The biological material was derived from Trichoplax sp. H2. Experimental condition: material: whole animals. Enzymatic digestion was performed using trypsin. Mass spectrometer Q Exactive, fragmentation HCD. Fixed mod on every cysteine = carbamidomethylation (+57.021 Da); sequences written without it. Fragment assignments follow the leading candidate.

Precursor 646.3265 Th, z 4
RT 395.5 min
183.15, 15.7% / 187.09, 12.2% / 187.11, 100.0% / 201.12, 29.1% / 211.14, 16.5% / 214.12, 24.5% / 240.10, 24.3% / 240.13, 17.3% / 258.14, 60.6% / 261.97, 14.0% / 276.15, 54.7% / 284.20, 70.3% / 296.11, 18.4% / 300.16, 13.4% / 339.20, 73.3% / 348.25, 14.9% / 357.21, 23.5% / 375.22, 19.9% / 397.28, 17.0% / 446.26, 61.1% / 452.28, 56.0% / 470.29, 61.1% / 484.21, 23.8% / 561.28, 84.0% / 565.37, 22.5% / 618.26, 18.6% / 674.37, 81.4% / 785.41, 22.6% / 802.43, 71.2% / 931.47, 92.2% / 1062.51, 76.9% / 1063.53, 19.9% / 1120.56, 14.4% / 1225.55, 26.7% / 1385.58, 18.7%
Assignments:
m/z 187.11: b2+
m/z 258.14: y2-H2O+
m/z 276.15: y2+
m/z 284.20: int. IGL
m/z 300.16: int. LDA
m/z 339.20: b4-H2O+
m/z 357.21: b4+
m/z 375.22: y3+
m/z 397.28: int. IGLI
m/z 446.26: y4+
m/z 452.28: b5-H2O+
m/z 470.29: b5+
m/z 561.28: y5+
m/z 565.37: b6-H2O+
m/z 674.37: y6+
m/z 785.41: y7-NH3+
m/z 802.43: y7+
m/z 931.47: y8+
m/z 1062.51: y9+
m/z 1225.55: y10+
m/z 1385.58: y11+
Proposed sequence: SVIGLIIGTGTNACYMEQLDAVEK
Assignment confidence: very high, 99%
PTMs: only the fixed ones
Chemical formula: C111H184N28O38S2
Precursor error: +0.0 ppm
Backbone bonds with an ion: 13 of 23
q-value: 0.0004
Protein match: Phosphotransferase (TRIADDRAFT_50939, B3S8Y6)
Position in protein: 174-197
Observed mass: 2581.277 Da